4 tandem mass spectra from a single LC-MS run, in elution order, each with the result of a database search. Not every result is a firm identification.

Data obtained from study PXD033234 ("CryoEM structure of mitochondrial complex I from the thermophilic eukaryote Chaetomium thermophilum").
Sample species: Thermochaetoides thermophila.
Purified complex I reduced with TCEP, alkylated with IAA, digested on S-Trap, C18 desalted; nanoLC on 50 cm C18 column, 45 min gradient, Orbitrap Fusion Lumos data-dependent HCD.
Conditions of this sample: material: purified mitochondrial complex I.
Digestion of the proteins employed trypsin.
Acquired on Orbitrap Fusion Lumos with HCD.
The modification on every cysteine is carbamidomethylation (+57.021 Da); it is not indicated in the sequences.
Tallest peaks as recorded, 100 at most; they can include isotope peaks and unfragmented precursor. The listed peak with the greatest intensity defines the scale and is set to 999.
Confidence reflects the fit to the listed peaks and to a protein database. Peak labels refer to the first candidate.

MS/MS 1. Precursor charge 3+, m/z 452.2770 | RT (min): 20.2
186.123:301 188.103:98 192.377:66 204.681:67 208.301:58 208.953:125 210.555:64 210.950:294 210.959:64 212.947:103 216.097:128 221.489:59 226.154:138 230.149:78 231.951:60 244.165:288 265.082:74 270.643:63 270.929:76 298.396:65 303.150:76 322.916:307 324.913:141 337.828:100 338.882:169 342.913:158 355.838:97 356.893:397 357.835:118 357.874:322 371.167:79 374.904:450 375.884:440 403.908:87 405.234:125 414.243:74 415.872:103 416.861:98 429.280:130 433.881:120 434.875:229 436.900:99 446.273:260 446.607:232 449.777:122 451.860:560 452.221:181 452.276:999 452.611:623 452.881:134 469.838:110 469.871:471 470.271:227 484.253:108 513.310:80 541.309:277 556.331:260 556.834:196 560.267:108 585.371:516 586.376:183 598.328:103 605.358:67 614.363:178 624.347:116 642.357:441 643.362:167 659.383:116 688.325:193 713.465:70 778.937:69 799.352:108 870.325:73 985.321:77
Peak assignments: 226.154 [y2-H2O]; 244.165 [y2]; 405.234 [b8-H2O++]; 414.243 [b8++]; 429.280 [y4]; 446.273 [precursor-H2O+++]; 446.607 [precursor-H2O+++ isotope]; 452.276 [precursor+++]; 452.611 [precursor+++ isotope]; 470.271 [b4]; 513.310 [a5]; 541.309 [b5]; 556.331 [b11++]; 556.834 [b11++ isotope]; 585.371 [y6]; 586.376 [y6 isotope]; 614.363 [a6]; 624.347 [b6-H2O]; 642.357 [b6]; 643.362 [b6 isotope]; 713.465 [y7]
Top hit: RIAEATKGVGKPK
Match confidence: near certain, 99%

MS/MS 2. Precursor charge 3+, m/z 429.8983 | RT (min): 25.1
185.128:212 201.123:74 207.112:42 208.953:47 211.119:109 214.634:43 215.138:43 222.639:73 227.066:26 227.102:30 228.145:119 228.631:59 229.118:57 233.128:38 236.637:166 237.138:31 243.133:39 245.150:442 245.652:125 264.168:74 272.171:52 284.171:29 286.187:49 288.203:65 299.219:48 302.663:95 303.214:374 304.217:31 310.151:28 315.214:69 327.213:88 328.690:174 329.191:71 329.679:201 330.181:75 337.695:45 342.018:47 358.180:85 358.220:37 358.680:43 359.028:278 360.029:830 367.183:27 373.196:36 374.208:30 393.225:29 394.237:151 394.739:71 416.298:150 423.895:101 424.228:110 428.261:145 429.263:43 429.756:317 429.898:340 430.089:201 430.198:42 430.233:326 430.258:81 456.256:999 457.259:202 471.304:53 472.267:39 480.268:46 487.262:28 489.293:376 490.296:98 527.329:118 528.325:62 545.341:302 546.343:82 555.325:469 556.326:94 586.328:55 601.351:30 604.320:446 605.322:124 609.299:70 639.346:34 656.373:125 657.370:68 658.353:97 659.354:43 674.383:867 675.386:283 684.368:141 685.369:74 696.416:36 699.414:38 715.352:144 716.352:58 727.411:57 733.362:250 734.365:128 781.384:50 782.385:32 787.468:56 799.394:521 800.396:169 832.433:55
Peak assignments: 201.123 [VE-CO internal]; 211.119 [b2-NH3]; 228.145 [b2]; 228.631 [b4++]; 229.118 [VE internal]; 236.637 [y3-NH3++]; 237.138 [y3-NH3++ isotope]; 245.150 [y3++]; 245.652 [y3++ isotope]; 286.187 [y2-NH3]; 299.219 [a3]; 302.663 [y4++]; 303.214 [y2]; 304.217 [y2 isotope]; 327.213 [b3]; 358.180 [y5-H2O++]; 358.680 [y5-H2O++ isotope]; 367.183 [y5++]; 423.895 [precursor-H2O+++]; 424.228 [precursor-H2O+++ isotope]; 428.261 [a4]; 429.263 [a4 isotope]; 429.898 [precursor+++]; 430.233 [precursor+++ isotope]; 456.256 [b4]; 457.259 [b4 isotope]; 472.267 [y3-NH3]; 489.293 [y3]; 490.296 [y3 isotope]; 527.329 [a5]; 555.325 [b5]; 556.326 [b5 isotope]; 604.320 [y4]; 605.322 [y4 isotope]; 656.373 [a6]; 657.370 [a6 isotope]; 684.368 [b6]; 685.369 [b6 isotope]; 715.352 [y5-H2O]; 716.352 [y5-H2O isotope]; 733.362 [y5]; 734.365 [y5 isotope]; 781.384 [b7-H2O]; 782.385 [b7-H2O isotope]; 799.394 [b7]; 800.396 [b7 isotope]; 832.433 [y6]
Top hit: ARVEVEDWKR
Match confidence: near certain, 99%

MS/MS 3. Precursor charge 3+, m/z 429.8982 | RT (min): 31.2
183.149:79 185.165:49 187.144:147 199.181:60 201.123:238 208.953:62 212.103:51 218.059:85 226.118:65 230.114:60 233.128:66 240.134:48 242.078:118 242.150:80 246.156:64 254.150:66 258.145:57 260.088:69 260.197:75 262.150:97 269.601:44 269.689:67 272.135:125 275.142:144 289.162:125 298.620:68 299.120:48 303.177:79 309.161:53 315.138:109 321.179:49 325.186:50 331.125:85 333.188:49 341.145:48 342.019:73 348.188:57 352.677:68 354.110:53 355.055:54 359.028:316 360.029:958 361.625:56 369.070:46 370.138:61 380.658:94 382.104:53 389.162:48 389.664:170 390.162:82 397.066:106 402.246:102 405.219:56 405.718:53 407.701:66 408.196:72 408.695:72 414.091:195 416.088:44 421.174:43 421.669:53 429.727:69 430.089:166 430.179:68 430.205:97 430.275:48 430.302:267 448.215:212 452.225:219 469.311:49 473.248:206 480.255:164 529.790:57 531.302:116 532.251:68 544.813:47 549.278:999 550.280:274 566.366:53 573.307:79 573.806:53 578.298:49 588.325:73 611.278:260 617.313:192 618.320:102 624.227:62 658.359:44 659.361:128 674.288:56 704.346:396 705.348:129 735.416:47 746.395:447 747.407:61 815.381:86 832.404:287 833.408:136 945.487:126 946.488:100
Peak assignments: 212.103 [b3-H2O]; 230.114 [b3]; 246.156 [y2]; 309.161 [y5++]; 325.186 [b4-H2O]; 333.188 [y3]; 352.677 [y6++]; 407.701 [y7-H2O++]; 408.196 [y7-NH3++]; 408.695 [y7-NH3++ isotope]; 473.248 [y8++]; 480.255 [y4]; 529.790 [y9++]; 573.307 [y10++]; 573.806 [y10++ isotope]; 617.313 [y5]; 618.320 [y5 isotope]; 704.346 [y6]; 705.348 [y6 isotope]; 815.381 [y7-NH3]; 832.404 [y7]; 833.408 [y7 isotope]; 945.487 [y8]; 946.488 [y8 isotope]
Top hit: AASLLQSHFSAR
Match confidence: near certain, 99%
Apparently also in the isolation window: VKAGLPLYGESR (3+), giving 262.150 [y2]; 448.215 [y4]; 469.311 [b5]; 566.366 [b6]; 611.278 [y5]

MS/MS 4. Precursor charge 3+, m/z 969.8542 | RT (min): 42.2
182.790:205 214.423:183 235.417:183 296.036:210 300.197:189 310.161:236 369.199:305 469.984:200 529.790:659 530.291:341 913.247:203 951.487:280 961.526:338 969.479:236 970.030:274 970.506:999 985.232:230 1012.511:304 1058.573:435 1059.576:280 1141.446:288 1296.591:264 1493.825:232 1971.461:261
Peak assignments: 369.199 [y3]; 529.790 [y10++]; 530.291 [y10++ isotope]; 951.487 [b10-H2O]; 961.526 [y9]; 1058.573 [y10]; 1059.576 [y10 isotope]; 1493.825 [y15]
Top hit: QGTPGTVTNLPPPGPPPAGLPPLAPVDHGR
Match confidence: toss-up, 60%